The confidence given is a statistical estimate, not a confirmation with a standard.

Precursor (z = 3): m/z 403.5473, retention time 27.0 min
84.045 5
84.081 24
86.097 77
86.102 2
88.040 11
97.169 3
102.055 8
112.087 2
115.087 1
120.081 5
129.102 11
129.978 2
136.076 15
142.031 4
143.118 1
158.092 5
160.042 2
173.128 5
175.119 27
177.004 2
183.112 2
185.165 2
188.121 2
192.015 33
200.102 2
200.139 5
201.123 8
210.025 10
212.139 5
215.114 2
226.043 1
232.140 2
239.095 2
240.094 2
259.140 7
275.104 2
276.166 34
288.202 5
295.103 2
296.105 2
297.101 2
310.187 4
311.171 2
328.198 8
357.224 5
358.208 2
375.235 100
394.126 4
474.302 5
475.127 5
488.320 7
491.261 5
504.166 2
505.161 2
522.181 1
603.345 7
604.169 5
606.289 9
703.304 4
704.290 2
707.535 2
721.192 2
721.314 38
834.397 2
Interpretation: KAQYDDIVTR (confident)
Modifications: none; Formula: C52H85N15O18; Calculated mass: 1207.6197 Da; Matched intensity: 76%; Backbone bonds with an ion: 8 of 9; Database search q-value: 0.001; Precursor neutral mass: 1207.620 Da
Explained peaks: 84.05 -> imm. Q-NH3, 84.08 -> imm. K-NH3, 86.10 -> imm. L/I, 88.04 -> imm. D, 112.09 -> imm. R-NH3, 136.08 -> imm. Y, 158.09 -> y1-NH3, 173.13 -> int(VT-CO), 175.12 -> y1, 183.11 -> b2-NH3, 188.12 -> y3++, 200.10 -> int(AQ), 200.14 -> b2, 201.12 -> int(VT), 259.14 -> y2-NH3, 276.17 -> y2, 310.19 -> b3-H2O, 311.17 -> b3-NH3, 328.20 -> b3, 357.22 -> y3-H2O, 358.21 -> y3-NH3, 375.24 -> y3, 394.13 -> int(YDD), 488.32 -> y4, 491.26 -> b4, 522.18 -> int(QYDD), 603.35 -> y5, 606.29 -> b5, 703.30 -> b6-H2O, 704.29 -> b6-NH3, 721.31 -> b6, 834.40 -> b7

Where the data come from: Organism: Homo sapiens. The study examines how the hair proteome varies between body locations (head, arm, pubic) and whether this affects detection of genetically variant peptides used for protein-based human identification. Single one-inch hairs from three individuals, four replicate hairs per body location, were analysed by bottom-up proteomics, including one replicate set prepared by protein/DNA co-extraction. Sample details: material: hair. Cleaved with trypsin. The spectra come from Q Exactive, and fragmentation was by HCD.